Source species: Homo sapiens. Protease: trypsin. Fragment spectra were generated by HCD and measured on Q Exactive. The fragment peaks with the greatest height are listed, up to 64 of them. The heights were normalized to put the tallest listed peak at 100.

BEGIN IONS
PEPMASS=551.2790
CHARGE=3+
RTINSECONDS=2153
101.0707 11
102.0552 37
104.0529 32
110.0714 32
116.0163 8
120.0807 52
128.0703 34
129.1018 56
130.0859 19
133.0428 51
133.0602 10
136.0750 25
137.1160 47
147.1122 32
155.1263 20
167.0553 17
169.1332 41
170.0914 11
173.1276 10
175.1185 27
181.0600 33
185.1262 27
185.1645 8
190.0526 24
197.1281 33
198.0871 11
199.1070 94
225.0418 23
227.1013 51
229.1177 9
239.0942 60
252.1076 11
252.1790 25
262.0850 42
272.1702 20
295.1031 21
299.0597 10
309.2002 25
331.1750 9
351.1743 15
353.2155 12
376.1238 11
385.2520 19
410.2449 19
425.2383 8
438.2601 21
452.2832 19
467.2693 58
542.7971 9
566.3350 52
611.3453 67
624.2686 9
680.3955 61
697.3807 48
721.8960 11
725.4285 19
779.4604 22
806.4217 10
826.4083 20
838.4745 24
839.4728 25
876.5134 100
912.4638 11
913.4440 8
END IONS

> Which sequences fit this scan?
K[Label:13C(6)15N(2)]MVAIDC[Carbamidomethyl]EMVGTGPK[Label:13C(6)15N(2)] (prob. 99%)

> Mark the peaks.
  467.27 y5
  566.34 y6
  133.04 immonium C(cam)
  697.38 y7
  137.12 y1-H2O
  102.06 immonium E
  104.05 immonium M
  309.20 y3
  252.18 y2
  438.26 b4
  826.41 b7
  155.13 y1
  410.24 y4

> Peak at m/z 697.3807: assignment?
Assignment for m/z 697.3807: y7, i.e. the last 7 residues (MVGTGPK), charge 1+.

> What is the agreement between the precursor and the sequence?
Theory gives m/z 551.2777; the error is then +2.3 ppm.